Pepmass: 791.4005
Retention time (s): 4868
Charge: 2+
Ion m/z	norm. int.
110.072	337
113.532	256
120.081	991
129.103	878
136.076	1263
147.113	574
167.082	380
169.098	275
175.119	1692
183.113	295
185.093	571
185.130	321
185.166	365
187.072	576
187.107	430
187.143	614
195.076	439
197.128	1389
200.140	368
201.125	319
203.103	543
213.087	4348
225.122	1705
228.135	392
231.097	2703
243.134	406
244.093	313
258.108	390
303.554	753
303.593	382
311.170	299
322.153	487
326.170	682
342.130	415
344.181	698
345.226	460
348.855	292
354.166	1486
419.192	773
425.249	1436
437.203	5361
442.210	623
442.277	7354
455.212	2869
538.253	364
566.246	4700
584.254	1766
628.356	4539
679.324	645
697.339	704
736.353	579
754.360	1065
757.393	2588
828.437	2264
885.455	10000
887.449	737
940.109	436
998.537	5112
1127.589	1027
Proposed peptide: (pyro)-QLETELGAEWPGLR
Conf.: near certain, 99%
PTMs: cyclisation to pyroglutamate on the N-terminus
Molecular formula: C71H108N18O23
Calculated monoisotopic mass: 1580.7835 Da
Mass error: +1.9 ppm
Species: Bos taurus
Neutral mass: 1580.786 Da
Order not fixed by the main ion series: Q1-L2, G12-L13
Matched peaks: y1 175.119, a2 197.128, internal ET-CO 203.103, internal ET-H2O 213.087, b2 225.122, internal ET 231.097, internal LE 243.134, internal GAE 258.108, a3 326.170, internal LET 344.181, y3 345.226, b3 354.166, y4-NH3 425.249, b4-H2O 437.203, y4 442.277, b4 455.212, b5-H2O 566.246, b5 584.254, y5 628.356, b6-H2O 679.324, b6 697.339, b7-H2O 736.353, b7 754.360, y6 757.393, y7 828.437, y8 885.455, y9 998.537, y10 1127.589

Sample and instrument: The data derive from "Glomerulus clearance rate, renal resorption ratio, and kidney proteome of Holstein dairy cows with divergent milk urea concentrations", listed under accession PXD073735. Sample organism: Bos taurus. Proteolytic enzyme: trypsin. For these measurements the instrument was Q Exactive HF.